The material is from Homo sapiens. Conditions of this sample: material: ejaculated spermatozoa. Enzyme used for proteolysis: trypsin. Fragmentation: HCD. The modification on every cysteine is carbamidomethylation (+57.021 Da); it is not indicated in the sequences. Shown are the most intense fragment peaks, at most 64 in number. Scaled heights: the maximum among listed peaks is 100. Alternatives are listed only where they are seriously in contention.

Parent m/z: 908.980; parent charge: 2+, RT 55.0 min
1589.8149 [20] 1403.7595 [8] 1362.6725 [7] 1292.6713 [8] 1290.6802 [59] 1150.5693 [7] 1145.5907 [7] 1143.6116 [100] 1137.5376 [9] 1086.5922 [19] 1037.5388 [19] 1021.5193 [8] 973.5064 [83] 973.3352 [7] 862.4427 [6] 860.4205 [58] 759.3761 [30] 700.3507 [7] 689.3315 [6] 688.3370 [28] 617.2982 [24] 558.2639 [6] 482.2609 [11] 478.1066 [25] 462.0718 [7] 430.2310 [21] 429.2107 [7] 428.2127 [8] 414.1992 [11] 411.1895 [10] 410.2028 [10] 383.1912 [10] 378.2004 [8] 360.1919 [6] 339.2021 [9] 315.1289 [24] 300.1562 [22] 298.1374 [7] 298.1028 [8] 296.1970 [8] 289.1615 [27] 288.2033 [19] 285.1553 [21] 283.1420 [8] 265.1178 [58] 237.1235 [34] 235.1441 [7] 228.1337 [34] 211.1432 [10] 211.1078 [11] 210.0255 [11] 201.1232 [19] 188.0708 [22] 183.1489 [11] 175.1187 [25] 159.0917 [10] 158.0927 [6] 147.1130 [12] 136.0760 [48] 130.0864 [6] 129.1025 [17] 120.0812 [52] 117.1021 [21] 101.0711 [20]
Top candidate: VQGQ[Deamidated]LFGILTAAAQEGGR (confidence 99%)
Modifications: deamidation on Q4
Chemical formula: C79H129N23O26
Calculated mass: 1815.9479 Da
Explained intensity: 55%
From protein: Mitochondria-eating protein (SPATA18, Q8TC71)
Position in protein: 50-67
Taxon: Homo sapiens
Precursor neutral mass: 1815.945 Da
Ions assigned:
immonium Q	101.0711
immonium F	120.0812
y1-NH3	158.0927
y1	175.1187
b2-NH3	211.1078
b2	228.1337
b3	285.1553
y3	289.1615
int GQ[Deamidated]L	300.1562
int QGQ[Deamidated]	315.1289
b4	414.1992
int QGQ[Deamidated]L	428.2127
y6	617.2982
y7	688.3370
y8	759.3761
y9	860.4205
y10	973.5064
y11	1086.5922
y12	1143.6116
y13	1290.6802
y14	1403.7595
y16	1589.8149